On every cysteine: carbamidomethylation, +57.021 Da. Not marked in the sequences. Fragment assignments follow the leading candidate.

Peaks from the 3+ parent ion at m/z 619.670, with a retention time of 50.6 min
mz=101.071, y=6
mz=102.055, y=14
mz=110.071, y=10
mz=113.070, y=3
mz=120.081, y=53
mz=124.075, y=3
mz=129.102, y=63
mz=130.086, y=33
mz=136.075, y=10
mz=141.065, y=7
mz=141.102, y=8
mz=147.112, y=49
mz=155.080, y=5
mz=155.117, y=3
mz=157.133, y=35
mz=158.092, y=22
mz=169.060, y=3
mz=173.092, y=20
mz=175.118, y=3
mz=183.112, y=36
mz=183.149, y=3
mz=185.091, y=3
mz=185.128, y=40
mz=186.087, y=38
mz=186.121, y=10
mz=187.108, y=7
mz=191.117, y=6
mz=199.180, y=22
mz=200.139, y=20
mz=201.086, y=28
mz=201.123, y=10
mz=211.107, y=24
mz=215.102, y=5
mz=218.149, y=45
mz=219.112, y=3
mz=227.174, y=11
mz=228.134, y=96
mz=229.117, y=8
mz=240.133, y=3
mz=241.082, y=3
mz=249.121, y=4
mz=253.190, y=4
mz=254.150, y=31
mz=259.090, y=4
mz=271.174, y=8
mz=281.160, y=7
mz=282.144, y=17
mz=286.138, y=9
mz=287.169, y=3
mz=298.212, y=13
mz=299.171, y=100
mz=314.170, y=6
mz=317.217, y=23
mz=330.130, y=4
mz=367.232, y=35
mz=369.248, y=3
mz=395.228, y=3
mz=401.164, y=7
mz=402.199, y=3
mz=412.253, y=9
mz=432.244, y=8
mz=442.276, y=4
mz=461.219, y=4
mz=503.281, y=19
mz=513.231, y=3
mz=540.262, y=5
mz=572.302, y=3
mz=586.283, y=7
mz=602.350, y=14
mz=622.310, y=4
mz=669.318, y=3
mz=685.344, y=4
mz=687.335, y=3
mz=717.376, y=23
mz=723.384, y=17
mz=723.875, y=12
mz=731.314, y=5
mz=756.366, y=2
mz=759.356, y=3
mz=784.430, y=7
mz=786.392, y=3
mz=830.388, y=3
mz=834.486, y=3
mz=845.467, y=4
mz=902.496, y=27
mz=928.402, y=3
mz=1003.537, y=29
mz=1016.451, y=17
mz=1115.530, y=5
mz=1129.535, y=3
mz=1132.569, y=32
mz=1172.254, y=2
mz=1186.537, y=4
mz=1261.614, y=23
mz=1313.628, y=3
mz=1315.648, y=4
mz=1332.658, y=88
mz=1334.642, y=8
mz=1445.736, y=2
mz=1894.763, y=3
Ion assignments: 147.112 y1 +K, 218.149 y2 +A, 317.217 y3 +V, 432.244 y4 +D, 503.281 y5 +A, 602.350 y6 +V, 717.376 y7 +D, 845.467 y8 +K, 902.496 y9 +G, 1003.537 y10 +T, 1132.569 y11 +E, 1261.614 y12 +E, 1332.658 y13 +A, 1445.736 y14 +I, 723.384 y14^2+, 228.134 b2 +IN, 299.171 b3 +A, 412.253 b4 +L, 129.102 y1-H2O, 130.086 y1-NH3, 201.123 y2-NH3, 622.310 y12-H2O^2+, 1315.648 y13-NH3, 211.107 b2-NH3, 281.160 b3-H2O, 282.144 b3-NH3, 395.228 b4-NH3, 200.139 a2, 271.174 a3, 157.133 int. AL-CO, 158.092 int. NA-CO, 173.092 int. AE-CO, 185.128 int. AL, 186.087 int. NA, 187.108 int. DV-CO, 199.180 int. LI-CO, 201.086 int. AE, 215.102 int. DV, 227.174 int. LI, 241.082 int. EE-H2O, 259.090 int. EE, 286.138 int. DVA, 287.169 int. TGK, 298.212 int. ALI, 314.170 int. IAE, 330.130 int. AEE, 369.248 int. ALIA, 401.164 int. DVAD, 402.199 int. TGKD, 102.055 imm. E
Call: INALIAEETGKDVADVAK [very strong, 99%]
Chemical formula: C80H137N21O29
Share of listed intensity explained: 74%
Bond coverage: 16 of 17
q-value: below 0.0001
Source protein: ATP-dependent Clp protease proteolytic subunit (clpP, A0AA87NTZ6)
Observed mass: 1855.988 Da
Order not fixed by the main ion series: I1-N2

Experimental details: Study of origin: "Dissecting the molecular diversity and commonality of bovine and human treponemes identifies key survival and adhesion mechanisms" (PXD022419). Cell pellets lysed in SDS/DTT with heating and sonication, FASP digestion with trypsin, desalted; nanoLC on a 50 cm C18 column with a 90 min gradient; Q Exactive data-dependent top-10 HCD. Protease used: trypsin. Note that the instrument was Q Exactive.